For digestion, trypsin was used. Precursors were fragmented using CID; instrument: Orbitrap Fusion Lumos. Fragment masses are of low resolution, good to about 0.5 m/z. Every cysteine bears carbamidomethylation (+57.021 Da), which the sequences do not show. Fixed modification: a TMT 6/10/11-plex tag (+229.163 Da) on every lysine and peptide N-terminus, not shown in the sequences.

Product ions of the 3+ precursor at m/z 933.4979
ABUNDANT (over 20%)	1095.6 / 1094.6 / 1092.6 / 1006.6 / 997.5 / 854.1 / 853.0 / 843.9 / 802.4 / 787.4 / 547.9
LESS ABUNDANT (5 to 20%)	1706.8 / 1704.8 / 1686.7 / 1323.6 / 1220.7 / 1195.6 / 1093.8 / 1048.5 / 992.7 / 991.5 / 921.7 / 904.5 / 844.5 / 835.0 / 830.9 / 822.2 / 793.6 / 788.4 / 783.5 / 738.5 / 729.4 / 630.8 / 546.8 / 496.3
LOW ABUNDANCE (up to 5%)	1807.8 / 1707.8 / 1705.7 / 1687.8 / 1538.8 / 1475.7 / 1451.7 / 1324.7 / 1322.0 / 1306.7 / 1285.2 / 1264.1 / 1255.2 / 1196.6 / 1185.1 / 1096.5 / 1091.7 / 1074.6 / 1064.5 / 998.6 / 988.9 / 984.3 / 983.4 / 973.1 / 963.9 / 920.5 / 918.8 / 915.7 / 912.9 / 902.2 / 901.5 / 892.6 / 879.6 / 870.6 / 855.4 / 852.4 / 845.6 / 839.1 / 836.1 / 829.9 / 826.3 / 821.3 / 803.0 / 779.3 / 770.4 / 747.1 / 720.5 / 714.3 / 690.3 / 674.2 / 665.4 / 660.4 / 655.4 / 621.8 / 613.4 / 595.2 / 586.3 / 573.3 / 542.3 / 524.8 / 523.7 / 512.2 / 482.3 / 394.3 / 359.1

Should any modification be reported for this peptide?
No, nothing to report.

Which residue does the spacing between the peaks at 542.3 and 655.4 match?
For a gap of 113.1, the match is leucine or isoleucine (L/I), with residue mass 113.1.

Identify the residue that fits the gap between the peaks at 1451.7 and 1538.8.
Difference 87.1, in line with serine (S) (residue mass 87.0).

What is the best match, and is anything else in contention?
PSQLQAHTPASQQTPPLPPYASPR, 99%

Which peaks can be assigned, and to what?
y7^2 (394.3), b7^2 (496.3), b3 (542.3), b8^2 (546.8), y10^2 (547.9), b10^2 (630.8), b4 (655.4), b11^2 (674.2), y6 (690.3), b12-H2O^2 (729.4), b12^2 (738.5), b5 (783.5), y7 (787.4), y7+i (788.4), b13-H2O^2 (793.6), b13^2 (802.4), b14-H2O^2 (843.9), b14^2 (853.0), b15-H2O^2 (892.6), b15^2 (901.5), y17^2 (904.5), b7 (991.5), b7+i (992.7), y9 (997.5), y9+i (998.6), b17^2 (1006.6), b8 (1092.6), b8+i (1093.8), y10 (1094.6), y10+i (1095.6), b20^2 (1185.1), y11 (1195.6), y11+i (1196.6), b21^2 (1220.7), b22^2 (1264.1), y12 (1323.6), y12+i (1324.7), y13 (1451.7), y14 (1538.8), b14 (1704.8), b14+i (1705.7), y16 (1706.8), y16+i (1707.8), y17 (1807.8)

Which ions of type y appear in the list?
y6, y7, y9, y10, y11, y12, y13, y14, y16 and y17.

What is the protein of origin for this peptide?
Paired amphipathic helix protein Sin3a (SIN3A, Q96ST3), residues 253 to 276.